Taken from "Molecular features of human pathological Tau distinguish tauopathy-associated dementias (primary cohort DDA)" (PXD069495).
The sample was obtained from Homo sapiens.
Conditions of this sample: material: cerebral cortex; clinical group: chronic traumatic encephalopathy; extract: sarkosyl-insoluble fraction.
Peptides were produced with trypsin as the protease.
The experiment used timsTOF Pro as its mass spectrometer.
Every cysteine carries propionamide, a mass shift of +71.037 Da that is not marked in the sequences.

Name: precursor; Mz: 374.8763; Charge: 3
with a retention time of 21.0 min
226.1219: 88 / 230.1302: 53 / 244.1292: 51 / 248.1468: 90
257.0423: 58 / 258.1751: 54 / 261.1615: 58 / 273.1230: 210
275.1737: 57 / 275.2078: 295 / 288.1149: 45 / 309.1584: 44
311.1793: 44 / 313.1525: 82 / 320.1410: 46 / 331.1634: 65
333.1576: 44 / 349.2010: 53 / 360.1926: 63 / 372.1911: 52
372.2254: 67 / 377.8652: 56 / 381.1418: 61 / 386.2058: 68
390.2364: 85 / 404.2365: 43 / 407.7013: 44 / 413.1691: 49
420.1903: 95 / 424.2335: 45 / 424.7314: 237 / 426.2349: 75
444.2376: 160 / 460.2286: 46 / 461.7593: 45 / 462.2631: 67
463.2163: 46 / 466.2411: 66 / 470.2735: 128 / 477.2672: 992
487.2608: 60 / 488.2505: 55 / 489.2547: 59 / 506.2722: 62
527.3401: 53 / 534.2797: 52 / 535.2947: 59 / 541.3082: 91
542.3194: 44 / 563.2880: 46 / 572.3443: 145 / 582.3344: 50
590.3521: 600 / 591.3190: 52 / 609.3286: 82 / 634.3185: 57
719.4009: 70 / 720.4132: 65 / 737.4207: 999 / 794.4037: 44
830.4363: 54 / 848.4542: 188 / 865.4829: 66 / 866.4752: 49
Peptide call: ISGQFLSDKK
Chance of being right: 99%
PTMs: none
Elemental formula: C50H83N13O16
Intensity explained: 61%
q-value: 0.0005
Measured neutral mass: 1121.607 Da
Cleavage: one end was not made by the enzyme
Fragment ions:
226.1219: 88 <?> / 230.1302: 53 <y(4)-H2O++> / 244.1292: 51 <internal DK> / 248.1468: 90 <?>
257.0423: 58 <?> / 258.1751: 54 <?> / 261.1615: 58 <internal FL> / 273.1230: 210 <?>
275.1737: 57 <?> / 275.2078: 295 <y(2)+> / 288.1149: 45 <?> / 309.1584: 44 <?>
311.1793: 44 <?> / 313.1525: 82 <internal SDK-H2O> / 320.1410: 46 <?> / 331.1634: 65 <internal SDK>
333.1576: 44 <internal GQF> / 349.2010: 53 <?> / 360.1926: 63 <?> / 372.1911: 52 <?>
372.2254: 67 <y(3)-H2O+> / 377.8652: 56 <?> / 381.1418: 61 <?> / 386.2058: 68 <b(4)+>
390.2364: 85 <y(3)+> / 404.2365: 43 <?> / 407.7013: 44 <?> / 413.1691: 49 <?>
420.1903: 95 <internal SGQF> / 424.2335: 45 <y(7)-H2O++> / 424.7314: 237 <y(7)-NH3++> / 426.2349: 75 <?>
444.2376: 160 <?> / 460.2286: 46 <?> / 461.7593: 45 <y(8)++> / 462.2631: 67 <?>
463.2163: 46 <?> / 466.2411: 66 <?> / 470.2735: 128 <?> / 477.2672: 992 <y(4)+>
487.2608: 60 <?> / 488.2505: 55 <?> / 489.2547: 59 <?> / 506.2722: 62 <?>
527.3401: 53 <?> / 534.2797: 52 <?> / 535.2947: 59 <?> / 541.3082: 91 <?>
542.3194: 44 <?> / 563.2880: 46 <?> / 572.3443: 145 <y(5)-H2O+> / 582.3344: 50 <?>
590.3521: 600 <y(5)+> / 591.3190: 52 <?> / 609.3286: 82 <?> / 634.3185: 57 <?>
719.4009: 70 <y(6)-H2O+> / 720.4132: 65 <?> / 737.4207: 999 <y(6)+> / 794.4037: 44 <?>
830.4363: 54 <?> / 848.4542: 188 <y(7)-NH3+> / 865.4829: 66 <y(7)+> / 866.4752: 49 <?>